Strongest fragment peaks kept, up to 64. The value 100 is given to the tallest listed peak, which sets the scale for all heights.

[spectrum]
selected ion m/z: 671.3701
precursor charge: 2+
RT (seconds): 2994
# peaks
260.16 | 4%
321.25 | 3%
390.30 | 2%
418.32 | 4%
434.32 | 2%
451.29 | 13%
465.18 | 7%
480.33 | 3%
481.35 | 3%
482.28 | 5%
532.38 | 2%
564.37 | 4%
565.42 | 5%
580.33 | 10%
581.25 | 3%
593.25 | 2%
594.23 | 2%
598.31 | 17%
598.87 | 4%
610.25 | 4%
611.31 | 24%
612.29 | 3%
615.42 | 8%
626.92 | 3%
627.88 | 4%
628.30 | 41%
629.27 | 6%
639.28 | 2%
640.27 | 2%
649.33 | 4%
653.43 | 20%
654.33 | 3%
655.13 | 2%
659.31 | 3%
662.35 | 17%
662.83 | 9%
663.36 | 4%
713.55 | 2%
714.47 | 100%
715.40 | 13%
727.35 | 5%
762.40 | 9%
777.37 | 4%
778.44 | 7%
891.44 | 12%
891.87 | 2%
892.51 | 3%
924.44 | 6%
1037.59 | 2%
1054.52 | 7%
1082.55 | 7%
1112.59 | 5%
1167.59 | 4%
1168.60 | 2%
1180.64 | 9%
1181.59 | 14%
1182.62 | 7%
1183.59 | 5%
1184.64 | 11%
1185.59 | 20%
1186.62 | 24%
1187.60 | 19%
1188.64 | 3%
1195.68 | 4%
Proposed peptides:
- (+304.21)-LNTEEYLR [90%]
PTMs: a TMTpro tag on the N-terminus
Calculated monoisotopic mass: 1340.7261 Da
Precursor error: -0.3 ppm
Explained intensity: 19%
Stretches of unproven order: T3-E4
What each peak is: [(451.29, "y3"), (580.33, "y4"), (924.44, "y7"), (418.32, "b1"), (532.38, "b2"), (762.40, "b4"), (891.44, "b5"), (1054.52, "b6"), (1167.59, "b7"), (434.32, "y3-NH3"), (615.42, "b3-H2O"), (1037.59, "b6-NH3"), (390.30, "a1"), (662.35, "precursor-H2O²⁺"), (581.25, "y4 M+1"), (1168.60, "b7 M+1")]

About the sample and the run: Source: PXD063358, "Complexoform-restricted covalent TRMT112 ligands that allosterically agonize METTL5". Species of origin: Homo sapiens. The proteins were cleaved with trypsin. The method of fragmentation was CID. Fragment m/z values are accurate only to about 0.5.